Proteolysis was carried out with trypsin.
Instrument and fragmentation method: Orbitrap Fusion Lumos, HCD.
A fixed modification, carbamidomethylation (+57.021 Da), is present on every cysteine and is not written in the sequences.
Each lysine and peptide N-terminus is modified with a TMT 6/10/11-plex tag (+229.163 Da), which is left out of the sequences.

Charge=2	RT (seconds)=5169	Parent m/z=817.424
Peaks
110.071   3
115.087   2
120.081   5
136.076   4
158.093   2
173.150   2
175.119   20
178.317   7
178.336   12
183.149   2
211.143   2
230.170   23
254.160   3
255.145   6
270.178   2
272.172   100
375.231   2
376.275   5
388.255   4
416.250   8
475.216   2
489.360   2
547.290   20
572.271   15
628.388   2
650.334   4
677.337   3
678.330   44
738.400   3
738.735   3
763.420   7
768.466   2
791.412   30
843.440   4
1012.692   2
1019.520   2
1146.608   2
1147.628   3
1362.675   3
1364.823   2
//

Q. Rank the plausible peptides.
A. WMMIPPYVDPR
Reliability: 99%
Also possible: nothing close

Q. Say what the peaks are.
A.
| m/z | ion |
|---|---|
| 272.172 | y_2 |
| 678.330 | b_3 |
| 791.412 | b_4 |
| 230.170 | whole tag |
| 175.119 | y_1 |
| 547.290 | b_2 |
| 572.271 | int PPYVD |
| 416.250 | b_1 |
| 763.420 | a_4 |
| 255.145 | y_2-17 |
| 136.076 | immonium Y |
| 650.334 | a_3 |
| 843.440 | y_7 |
| 388.255 | a_1 |
| 254.160 | y_2-18 |
| 1362.675 | b_9 |
| 475.216 | int PYVD |
| 158.093 | y_1-17 |
| 211.143 | int IP |
| 183.149 | int IP-28 |